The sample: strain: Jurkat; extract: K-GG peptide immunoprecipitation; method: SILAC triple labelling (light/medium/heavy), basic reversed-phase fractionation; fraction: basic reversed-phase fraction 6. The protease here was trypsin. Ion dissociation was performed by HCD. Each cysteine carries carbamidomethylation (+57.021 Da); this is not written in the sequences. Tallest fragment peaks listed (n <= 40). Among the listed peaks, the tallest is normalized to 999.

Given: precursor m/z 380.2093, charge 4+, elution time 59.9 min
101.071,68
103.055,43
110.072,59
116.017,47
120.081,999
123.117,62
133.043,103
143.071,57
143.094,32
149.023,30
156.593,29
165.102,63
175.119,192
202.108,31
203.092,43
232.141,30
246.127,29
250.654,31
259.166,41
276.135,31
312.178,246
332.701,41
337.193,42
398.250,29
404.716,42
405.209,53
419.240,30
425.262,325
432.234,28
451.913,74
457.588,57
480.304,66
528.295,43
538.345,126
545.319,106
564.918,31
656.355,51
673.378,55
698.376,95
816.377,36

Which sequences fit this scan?
FQRLFQCLLHR
Certainty: 98%

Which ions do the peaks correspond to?
immonium Q 101.071
immonium H 110.072
immonium F 120.081
immonium C(cam) 133.043
y2^2 156.593
y1 175.119
b2 276.135
y2 312.178
internal QRL 398.250
y6-NH3^2 405.209
y3 425.262
b3 432.234
y10^3 457.588
b4-NH3 528.295
y4 538.345
b4 545.319
y5 698.376

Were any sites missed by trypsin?
The count is 1, after R3.

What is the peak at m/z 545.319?
m/z 545.319 is identified as b4, representing the first 4 residues (FQRL), charge 1+.

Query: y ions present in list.
y1, y2, y3, y4, y5 and y10.